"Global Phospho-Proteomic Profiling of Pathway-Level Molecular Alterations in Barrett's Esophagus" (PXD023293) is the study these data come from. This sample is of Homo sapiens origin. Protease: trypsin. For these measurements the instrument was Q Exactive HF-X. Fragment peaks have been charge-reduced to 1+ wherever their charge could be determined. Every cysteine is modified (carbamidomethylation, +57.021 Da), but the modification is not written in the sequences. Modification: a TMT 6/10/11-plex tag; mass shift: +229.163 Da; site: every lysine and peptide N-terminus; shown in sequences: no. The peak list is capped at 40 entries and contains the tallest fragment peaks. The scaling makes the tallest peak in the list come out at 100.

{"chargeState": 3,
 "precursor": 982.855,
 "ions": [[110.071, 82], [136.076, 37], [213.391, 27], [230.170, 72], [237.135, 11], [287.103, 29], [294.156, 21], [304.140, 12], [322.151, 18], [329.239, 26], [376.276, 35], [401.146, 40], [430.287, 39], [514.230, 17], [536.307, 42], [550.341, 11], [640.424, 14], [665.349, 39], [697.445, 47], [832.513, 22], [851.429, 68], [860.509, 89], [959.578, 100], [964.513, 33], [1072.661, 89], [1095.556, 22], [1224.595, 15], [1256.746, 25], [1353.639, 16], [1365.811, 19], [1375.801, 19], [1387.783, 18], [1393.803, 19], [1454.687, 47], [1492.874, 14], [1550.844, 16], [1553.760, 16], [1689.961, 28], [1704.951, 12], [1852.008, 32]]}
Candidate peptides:
* VTPLGYVLPSHVTEEMLWECK, confident, 99%
Modified residues: only the fixed ones | Chemical formula: C129[13C]8H214N28[15N]2O37S2 | Explained intensity: 85% | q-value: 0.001 | Protein match: Transcriptional regulator QRICH1 (QRICH1, Q2TAL8) | Protein positions: 592-612 | Neutral mass: 2945.543 Da | Order not fixed by the main ion series: P3-L4, P9-S10
Identified fragments: b7 at 959.578 | b8 at 1072.661 | b6 at 860.509 | H immonium at 110.071 | intact tag at 230.170 | y4 at 851.429 | y9 at 1454.687 | b5 at 697.445 | y2 at 536.307 | y3 at 665.349 | b2 at 430.287 | Y immonium at 136.076 | y1 at 376.276 | y5 at 964.513 | b15 at 1852.008 | b1 at 329.239 | b10 at 1256.746 | y6 at 1095.556 | a6 at 832.513 | b11 at 1393.803 | a11 at 1365.811 | b11-H2O at 1375.801 | int(PSH) at 322.151 | y10 at 1553.760 | y8 at 1353.639 | y7 at 1224.595 | b4 at 640.424 | b12 at 1492.874 | b14-H2O at 1704.951 | int(PSH-H2O) at 304.140 | int(HV) at 237.135